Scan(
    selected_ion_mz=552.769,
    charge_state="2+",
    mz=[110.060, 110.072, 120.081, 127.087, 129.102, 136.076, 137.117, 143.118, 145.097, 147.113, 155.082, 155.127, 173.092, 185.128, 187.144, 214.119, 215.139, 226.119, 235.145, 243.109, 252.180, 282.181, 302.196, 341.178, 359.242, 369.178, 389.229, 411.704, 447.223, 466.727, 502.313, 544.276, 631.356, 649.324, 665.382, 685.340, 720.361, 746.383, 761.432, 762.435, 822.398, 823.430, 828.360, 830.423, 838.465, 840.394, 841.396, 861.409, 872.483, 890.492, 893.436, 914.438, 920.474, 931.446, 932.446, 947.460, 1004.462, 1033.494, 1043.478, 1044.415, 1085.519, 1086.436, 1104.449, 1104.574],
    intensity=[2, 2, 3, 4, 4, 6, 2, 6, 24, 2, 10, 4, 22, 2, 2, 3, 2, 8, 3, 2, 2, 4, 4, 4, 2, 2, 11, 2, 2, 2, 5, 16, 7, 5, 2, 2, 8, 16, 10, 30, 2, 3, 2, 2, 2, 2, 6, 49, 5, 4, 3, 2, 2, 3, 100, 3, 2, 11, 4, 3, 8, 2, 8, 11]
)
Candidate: ATADDELSFK[Label:13C(6)15N(2)] (prob. 99%)
Theoretical neutral mass: 1103.5226 Da
Share of listed intensity explained: 58%
Bond coverage: 9 of 9
Residues the ladder does not order: none
Ions assigned: imm F 120.081, y1-H2O 137.117, a2 145.097, b2-H2O 155.082, y1 155.127, b2 173.092, b3-H2O 226.119, y2 302.196, y3 389.229, y8^2 466.727, y4 502.313, y5 631.356, y6 746.383, y7 861.409, y8-H2O 914.438, y8 932.446, y9 1033.494

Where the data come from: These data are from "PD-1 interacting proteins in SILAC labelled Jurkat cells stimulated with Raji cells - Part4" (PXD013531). The specimen is from Homo sapiens. The sample was digested using trypsin. Tandem mass spectra were obtained on Orbitrap Fusion Lumos. The software merged each recognised isotope cluster into one peak at charge 1.